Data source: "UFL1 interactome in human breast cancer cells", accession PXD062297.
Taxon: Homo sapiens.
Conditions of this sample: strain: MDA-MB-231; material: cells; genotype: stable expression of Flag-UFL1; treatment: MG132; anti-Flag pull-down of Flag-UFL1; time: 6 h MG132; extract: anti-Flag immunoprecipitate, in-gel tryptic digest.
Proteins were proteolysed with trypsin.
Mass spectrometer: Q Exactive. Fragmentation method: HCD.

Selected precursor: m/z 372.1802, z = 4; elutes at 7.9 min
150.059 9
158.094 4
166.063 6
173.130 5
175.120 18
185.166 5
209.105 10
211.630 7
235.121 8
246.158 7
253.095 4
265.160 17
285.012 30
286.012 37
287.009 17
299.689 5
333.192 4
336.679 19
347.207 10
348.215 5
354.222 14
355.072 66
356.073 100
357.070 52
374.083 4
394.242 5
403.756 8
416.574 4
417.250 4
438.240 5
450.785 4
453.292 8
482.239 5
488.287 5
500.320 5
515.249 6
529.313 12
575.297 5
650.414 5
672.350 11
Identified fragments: 336.679 = y5^2, 438.240 = y3, 575.297 = y4, 672.350 = y5
Top candidate: NTHC[+71.0371]SSLPHYQK 35%